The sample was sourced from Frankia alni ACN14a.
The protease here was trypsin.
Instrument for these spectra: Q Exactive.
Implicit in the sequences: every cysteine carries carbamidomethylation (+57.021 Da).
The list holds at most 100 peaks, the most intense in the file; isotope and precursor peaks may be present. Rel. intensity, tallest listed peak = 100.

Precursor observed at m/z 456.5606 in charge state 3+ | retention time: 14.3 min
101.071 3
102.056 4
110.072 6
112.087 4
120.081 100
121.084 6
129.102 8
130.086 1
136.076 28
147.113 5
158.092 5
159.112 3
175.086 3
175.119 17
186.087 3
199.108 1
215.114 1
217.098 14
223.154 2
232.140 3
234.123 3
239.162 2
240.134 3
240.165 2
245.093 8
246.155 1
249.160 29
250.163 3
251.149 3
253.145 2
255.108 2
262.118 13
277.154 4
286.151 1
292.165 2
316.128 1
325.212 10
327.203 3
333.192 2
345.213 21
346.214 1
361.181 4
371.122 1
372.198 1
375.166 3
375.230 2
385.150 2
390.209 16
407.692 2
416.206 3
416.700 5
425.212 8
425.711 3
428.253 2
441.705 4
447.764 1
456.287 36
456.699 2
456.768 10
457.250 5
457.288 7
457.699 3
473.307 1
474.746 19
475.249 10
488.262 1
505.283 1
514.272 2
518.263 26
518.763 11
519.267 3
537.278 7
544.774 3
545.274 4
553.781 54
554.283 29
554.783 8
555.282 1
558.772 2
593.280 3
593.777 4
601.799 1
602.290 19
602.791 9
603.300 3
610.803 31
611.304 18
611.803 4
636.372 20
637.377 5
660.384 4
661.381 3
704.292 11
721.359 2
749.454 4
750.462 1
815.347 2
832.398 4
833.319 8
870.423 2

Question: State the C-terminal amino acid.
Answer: Arginine, symbol R.

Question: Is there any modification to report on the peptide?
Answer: The answer is no.

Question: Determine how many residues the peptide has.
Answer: It contains 12 residues.

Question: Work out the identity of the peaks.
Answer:
175.119 y1
505.283 y4
253.145 y4(2+)
721.359 y6
361.181 y6(2+)
425.212 y7(2+)
474.746 y8(2+)
518.263 y9(2+)
553.781 y10(2+)
610.803 y11(2+)
262.118 b2
158.092 y1-NH3
488.262 y4-NH3
416.206 y7-H2O(2+)
416.700 y7-NH3(2+)
544.774 y10-H2O(2+)
601.799 y11-H2O(2+)
602.290 y11-NH3(2+)
245.093 b2-NH3
316.128 b3-NH3
234.123 a2
186.087 int NA
101.071 immonium Q
102.056 immonium E
112.087 immonium R-NH3
120.081 immonium F
121.084 immonium F M+1
425.711 y7(2+) M+1
475.249 y8(2+) M+1
518.763 y9(2+) M+1
519.267 y9(2+) M+2
545.274 y10-H2O(2+) M+1
554.283 y10(2+) M+1
554.783 y10(2+) M+2
555.282 y10(2+) M+3
602.791 y11-NH3(2+) M+1
611.304 y11(2+) M+1
611.803 y11(2+) M+2

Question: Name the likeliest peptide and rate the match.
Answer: FNASVQSESSRR, confident
Probable co-eluting peptide: YIYKPTK, 2+, precursor 456.76. Ions: y1 147.113, b2 277.154, y3 345.213, y4 473.307, y5 636.372, y6 749.454